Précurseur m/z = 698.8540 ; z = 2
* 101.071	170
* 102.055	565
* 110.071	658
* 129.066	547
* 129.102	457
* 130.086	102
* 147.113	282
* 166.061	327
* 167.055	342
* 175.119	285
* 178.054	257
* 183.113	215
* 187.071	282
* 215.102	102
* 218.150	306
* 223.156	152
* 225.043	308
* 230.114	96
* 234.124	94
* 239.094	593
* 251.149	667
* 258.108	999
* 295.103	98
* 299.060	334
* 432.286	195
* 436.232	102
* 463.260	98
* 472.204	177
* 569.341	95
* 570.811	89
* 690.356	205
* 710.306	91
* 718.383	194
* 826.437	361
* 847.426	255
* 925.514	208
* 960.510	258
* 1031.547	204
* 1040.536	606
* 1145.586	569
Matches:
#1 AGEVDVEQHTLAK: 99%
Mods: none | Chemical formula: C59H97N17O22 | Monoisotopic mass: 1395.6994 Da | Bonds covered: 9 of 12 | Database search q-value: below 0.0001 | Source protein: G2/mitotic-specific cyclin-B2 (CCNB2, O95067) | Position in protein: 276-288 | Organism: Homo sapiens | Neutral mass: 1395.693 Da
Peak identities: 147.113 = y1 | 218.150 = y2 | 432.286 = y4 | 569.341 = y5 | 826.437 = y7 | 925.514 = y8 | 463.260 = y8²⁺ | 1040.536 = y9 | 129.066 = b2 | 258.108 = b3 | 472.204 = b5 | 129.102 = y1-H2O | 130.086 = y1-NH3 | 101.071 = a2 | 230.114 = a3 | 187.071 = int(GE) | 215.102 = int(VD) | 102.055 = imm E | 110.071 = imm H

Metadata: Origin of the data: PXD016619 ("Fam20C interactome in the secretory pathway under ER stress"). Sample from Homo sapiens. The sample: strain: HepG2; material: cells; genotype: FLAG-tagged Fam20C overexpression; extract: anti-FLAG immunoprecipitation, in-gel digest. The protease here was trypsin. The peptide ions were fragmented by HCD; the mass spectrometer was Q Exactive.